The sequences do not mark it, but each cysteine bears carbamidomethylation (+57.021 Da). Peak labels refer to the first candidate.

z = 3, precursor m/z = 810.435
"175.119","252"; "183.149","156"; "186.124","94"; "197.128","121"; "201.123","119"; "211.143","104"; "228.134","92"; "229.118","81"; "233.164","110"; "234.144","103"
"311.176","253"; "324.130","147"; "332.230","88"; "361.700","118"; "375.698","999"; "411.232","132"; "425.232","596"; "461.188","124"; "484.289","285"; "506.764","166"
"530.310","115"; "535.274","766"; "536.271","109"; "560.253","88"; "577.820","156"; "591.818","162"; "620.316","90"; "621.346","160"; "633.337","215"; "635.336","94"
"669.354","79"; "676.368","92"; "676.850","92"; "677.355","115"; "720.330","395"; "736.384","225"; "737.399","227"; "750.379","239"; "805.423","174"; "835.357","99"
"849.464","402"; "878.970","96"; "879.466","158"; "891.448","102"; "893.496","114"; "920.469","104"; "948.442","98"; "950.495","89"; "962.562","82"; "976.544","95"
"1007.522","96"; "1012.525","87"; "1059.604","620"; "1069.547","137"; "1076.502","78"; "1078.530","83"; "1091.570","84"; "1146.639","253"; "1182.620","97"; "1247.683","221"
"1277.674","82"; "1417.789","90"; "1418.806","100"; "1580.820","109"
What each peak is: 332.230 -> y3 | 635.336 -> y6 | 736.384 -> y7 | 962.562 -> y9 | 1059.604 -> y10 | 530.310 -> y10^2 | 1146.639 -> y11 | 1247.683 -> y12 | 1417.789 -> y14 | 484.289 -> b4 | 621.346 -> b5 | 311.176 -> b5^2 | 750.379 -> b6 | 375.698 -> b6^2 | 849.464 -> b7 | 425.232 -> b7^2 | 1012.525 -> b8 | 506.764 -> b8^2 | 1069.547 -> b9 | 535.274 -> b9^2 | 1182.620 -> b10 | 591.818 -> b10^2 | 633.337 -> b11-H2O^2 | 676.850 -> b12-H2O^2 | 183.149 -> PL-CO internal | 186.124 -> GK internal | 201.123 -> ID-CO internal | 211.143 -> PL internal | 229.118 -> ID internal | 677.355 -> b12-H2O^2+i
Top hit: RVIDHEVYGLTSPLLTTSDGKK
Assignment confidence: confident
PTMs: none
Explained intensity: 63%
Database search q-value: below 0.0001
Species: Ruegeria pomeroyi
Order not shown by the fragments: R1-D4, T17-D19, G20-K22

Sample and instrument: Species in the dataset: Alteromonas macleodii and Ruegeria pomeroyi DSS-3. Conditions of this sample: strain: DSS-3; material: cells; medium: glucose + acetate. Digestion protease: trypsin. Spectra from Orbitrap Fusion.